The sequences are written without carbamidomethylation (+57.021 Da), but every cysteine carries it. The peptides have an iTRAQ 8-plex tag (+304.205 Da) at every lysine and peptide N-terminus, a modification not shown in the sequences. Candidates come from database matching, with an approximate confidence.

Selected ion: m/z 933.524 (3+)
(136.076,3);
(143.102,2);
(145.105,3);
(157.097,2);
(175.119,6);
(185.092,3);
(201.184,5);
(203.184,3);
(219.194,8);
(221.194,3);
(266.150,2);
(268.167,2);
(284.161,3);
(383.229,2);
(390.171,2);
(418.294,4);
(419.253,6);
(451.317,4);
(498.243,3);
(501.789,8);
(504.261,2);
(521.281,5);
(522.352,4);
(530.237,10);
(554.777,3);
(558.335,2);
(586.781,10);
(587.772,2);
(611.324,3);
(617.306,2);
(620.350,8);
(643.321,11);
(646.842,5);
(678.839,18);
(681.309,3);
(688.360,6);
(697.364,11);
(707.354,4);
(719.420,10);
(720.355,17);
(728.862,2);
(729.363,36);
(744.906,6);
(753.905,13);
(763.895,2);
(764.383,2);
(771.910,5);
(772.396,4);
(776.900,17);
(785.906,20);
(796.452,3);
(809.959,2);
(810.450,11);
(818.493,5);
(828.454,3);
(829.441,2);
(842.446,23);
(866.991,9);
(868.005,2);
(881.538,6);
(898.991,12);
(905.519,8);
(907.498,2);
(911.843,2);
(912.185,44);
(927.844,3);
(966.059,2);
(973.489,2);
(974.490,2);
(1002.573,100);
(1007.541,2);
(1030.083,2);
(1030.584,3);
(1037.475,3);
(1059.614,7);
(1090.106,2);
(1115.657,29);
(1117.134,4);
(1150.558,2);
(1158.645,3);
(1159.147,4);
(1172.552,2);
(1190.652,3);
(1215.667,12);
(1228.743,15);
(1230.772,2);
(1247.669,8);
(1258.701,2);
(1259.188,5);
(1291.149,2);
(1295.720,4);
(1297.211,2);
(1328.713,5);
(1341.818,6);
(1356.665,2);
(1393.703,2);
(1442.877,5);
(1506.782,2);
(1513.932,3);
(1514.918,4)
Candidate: unknown
Measured neutral mass: 2797.550 Da

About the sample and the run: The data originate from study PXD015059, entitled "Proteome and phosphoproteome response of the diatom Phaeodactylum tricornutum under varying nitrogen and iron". Sample species: Phaeodactylum tricornutum. Sample conditions: material: cells. Cleavage enzyme: trypsin. Acquired on LTQ Orbitrap Velos.